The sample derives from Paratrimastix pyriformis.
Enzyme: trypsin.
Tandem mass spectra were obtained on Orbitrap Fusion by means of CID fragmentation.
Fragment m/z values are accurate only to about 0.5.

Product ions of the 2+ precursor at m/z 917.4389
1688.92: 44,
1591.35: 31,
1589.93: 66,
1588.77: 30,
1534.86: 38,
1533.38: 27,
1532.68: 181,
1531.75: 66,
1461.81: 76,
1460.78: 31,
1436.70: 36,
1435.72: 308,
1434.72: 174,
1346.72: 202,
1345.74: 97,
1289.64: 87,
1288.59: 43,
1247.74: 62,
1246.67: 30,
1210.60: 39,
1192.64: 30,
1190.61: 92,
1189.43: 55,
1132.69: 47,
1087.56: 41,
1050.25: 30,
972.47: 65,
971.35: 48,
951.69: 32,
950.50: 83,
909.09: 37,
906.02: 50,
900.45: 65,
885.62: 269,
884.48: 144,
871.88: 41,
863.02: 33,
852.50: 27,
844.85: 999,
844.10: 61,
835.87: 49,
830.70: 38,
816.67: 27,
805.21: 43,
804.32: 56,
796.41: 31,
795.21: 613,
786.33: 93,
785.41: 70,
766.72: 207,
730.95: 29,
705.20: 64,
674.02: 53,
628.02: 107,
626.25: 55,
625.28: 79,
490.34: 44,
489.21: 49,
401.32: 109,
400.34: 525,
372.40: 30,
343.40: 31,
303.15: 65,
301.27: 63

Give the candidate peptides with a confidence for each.
[+229.1629]-AVPQC[+57.0215]VSDC[+57.0215]VDAGVQ (secure, 99%)

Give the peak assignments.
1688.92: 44 unassigned,
1591.35: 31 unassigned,
1589.93: 66 unassigned,
1588.77: 30 b_13,
1534.86: 38 unassigned,
1533.38: 27 unassigned,
1532.68: 181 unassigned,
1531.75: 66 b_12,
1461.81: 76 unassigned,
1460.78: 31 b_11,
1436.70: 36 unassigned,
1435.72: 308 unassigned,
1434.72: 174 y_13,
1346.72: 202 unassigned,
1345.74: 97 b_10,
1289.64: 87 unassigned,
1288.59: 43 unassigned,
1247.74: 62 unassigned,
1246.67: 30 b_9,
1210.60: 39 unassigned,
1192.64: 30 unassigned,
1190.61: 92 unassigned,
1189.43: 55 unassigned,
1132.69: 47 unassigned,
1087.56: 41 unassigned,
1050.25: 30 unassigned,
972.47: 65 unassigned,
971.35: 48 unassigned,
951.69: 32 y_9 isotope,
950.50: 83 y_9,
909.09: 37 unassigned,
906.02: 50 unassigned,
900.45: 65 unassigned,
885.62: 269 unassigned,
884.48: 144 b_6,
871.88: 41 unassigned,
863.02: 33 unassigned,
852.50: 27 unassigned,
844.85: 999 unassigned,
844.10: 61 unassigned,
835.87: 49 unassigned,
830.70: 38 unassigned,
816.67: 27 unassigned,
805.21: 43 unassigned,
804.32: 56 unassigned,
796.41: 31 unassigned,
795.21: 613 unassigned,
786.33: 93 unassigned,
785.41: 70 b_5,
766.72: 207 unassigned,
730.95: 29 unassigned,
705.20: 64 unassigned,
674.02: 53 unassigned,
628.02: 107 unassigned,
626.25: 55 unassigned,
625.28: 79 b_4,
490.34: 44 unassigned,
489.21: 49 y_5,
401.32: 109 b_2 isotope,
400.34: 525 b_2,
372.40: 30 a_2,
343.40: 31 unassigned,
303.15: 65 y_3,
301.27: 63 b_1

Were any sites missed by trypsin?
No.

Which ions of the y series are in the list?
y3, y5, y9 and y13.

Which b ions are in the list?
b1, b2, b4, b5, b6, b9, b10, b11, b12 and b13.

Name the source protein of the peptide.
Acetyl-CoA synthetase (PAPYR_1269, A0ABQ8UX06), residues 212 to 226.